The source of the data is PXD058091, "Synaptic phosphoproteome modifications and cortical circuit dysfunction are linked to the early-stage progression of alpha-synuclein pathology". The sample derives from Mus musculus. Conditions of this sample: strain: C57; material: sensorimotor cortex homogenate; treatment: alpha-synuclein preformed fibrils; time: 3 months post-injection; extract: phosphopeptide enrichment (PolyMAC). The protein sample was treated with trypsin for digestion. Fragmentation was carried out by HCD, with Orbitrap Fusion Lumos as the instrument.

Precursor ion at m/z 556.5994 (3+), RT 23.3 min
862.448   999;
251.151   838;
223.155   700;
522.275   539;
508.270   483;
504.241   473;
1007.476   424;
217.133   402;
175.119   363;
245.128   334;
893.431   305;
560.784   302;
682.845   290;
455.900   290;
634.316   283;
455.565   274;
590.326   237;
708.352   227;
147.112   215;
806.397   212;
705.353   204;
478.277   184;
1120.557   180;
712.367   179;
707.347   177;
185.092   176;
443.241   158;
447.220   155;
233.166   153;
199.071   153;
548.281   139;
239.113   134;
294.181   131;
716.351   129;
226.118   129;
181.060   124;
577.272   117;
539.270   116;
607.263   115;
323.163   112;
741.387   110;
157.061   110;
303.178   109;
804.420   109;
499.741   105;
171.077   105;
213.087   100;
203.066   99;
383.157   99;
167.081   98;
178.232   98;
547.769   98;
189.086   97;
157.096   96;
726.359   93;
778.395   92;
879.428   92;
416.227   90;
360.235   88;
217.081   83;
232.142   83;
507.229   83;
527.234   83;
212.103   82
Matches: {"ESSPFINSTDTEKGR": "secure"}
Modified residues: none | Elemental formula: C69H110N20O28 | Error: -2.1 ppm | Backbone bonds with an ion: 12 of 14 | Neutral mass: 1666.776 Da | Residues whose order the peaks leave open: E1-S2, T11-E12
Assigned peaks:
504.241  y9²⁺
1007.476  y9
175.119  y1
893.431  y8
560.784  y10²⁺
682.845  y12²⁺
455.900  y12³⁺ M+1
634.316  y11²⁺
455.565  y12³⁺
590.326  y5
806.397  y7
705.353  y6
1120.557  y10
447.220  y8²⁺
199.071  b2-H2O
383.157  b4-H2O
189.086  a2
726.359  y13²⁺
360.235  y3
217.081  b2
232.142  y2